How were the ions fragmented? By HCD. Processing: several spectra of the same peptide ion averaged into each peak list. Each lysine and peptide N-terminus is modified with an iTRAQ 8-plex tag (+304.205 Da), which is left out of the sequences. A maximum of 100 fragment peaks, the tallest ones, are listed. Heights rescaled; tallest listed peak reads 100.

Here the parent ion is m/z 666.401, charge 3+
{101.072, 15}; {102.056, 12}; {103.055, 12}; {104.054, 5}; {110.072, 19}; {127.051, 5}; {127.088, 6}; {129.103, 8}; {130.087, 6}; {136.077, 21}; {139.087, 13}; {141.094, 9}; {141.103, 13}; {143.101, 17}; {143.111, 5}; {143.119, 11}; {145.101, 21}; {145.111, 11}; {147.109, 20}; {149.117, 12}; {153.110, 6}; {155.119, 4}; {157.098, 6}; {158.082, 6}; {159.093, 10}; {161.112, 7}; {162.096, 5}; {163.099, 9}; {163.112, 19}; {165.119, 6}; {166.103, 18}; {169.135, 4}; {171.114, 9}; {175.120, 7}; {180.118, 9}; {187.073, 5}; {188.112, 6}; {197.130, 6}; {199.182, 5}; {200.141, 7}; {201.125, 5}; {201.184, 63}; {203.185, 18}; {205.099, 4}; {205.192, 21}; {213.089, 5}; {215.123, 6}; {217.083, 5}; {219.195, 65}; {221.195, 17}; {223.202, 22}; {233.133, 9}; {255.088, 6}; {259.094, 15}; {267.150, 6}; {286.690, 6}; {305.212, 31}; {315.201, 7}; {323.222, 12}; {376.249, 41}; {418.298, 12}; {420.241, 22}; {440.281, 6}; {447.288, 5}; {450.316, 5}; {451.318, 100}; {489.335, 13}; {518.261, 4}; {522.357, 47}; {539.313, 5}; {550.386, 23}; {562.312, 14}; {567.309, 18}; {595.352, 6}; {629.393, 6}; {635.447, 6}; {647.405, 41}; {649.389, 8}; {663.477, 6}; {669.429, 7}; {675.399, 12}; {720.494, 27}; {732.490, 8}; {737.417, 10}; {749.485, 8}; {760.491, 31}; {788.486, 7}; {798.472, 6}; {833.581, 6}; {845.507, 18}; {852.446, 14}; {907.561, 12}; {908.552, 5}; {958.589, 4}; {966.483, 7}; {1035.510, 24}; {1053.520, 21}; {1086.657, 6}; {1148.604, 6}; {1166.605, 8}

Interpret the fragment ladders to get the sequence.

With m/z 666.401 and charge 3+, the precursor has a neutral mass of 1996.181 Da.

From the C-terminus, the y series, with water plus one proton (19.018) as its origin:
y1 451.318: +432.300 = K(+304.21)
y2 522.357: +71.039 = A
y3 669.429: +147.072 = F
y4 798.472: +129.043 = E
From: last y ion; to: whole peptide (MH+); difference: 1198.72 = a gap (residues unknown)

b ions read from the N-terminal end; the starting point is a proton (1.007):
b1 376.249: +375.242 = A with the terminal +304.21
b2 447.288: +71.039 = A
b3 562.312: +115.024 = a mass that would fit D
b4 675.399: +113.087 = L/I
b5 788.486: +113.087 = L/I
b6 845.507: +57.021 = G
b7 958.589: +113.082 = L/I
b8 1086.657: +128.068 = Q

Joining the ladders at b 1086.657 and y 798.472: 113.07 = L/I

Result: AA{115.024}LLGLQLEFAK, incomplete where a mass is shown. Leu and Ile weigh the same, so both are written L.

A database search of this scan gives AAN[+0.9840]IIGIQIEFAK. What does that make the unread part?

The gap of 115.024 is N[+0.9840], calculated 115.027.
Its calculated mass is 1996.182 Da, and the precursor gives 1996.181.

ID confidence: 0.99
Peaks accounted for: 101.072 = Imm-Q | 102.056 = Imm-E | 305.212 = intact tag | 376.249 = b1 | 447.288 = b2 | 451.318 = y1 | 522.357 = y2 | 562.312 = b3 | 647.405 = a4 | 669.429 = y3 | 675.399 = b4 | 760.491 = a5 | 788.486 = b5 | 798.472 = y4 | 845.507 = b6 | 958.589 = b7 | 1086.657 = b8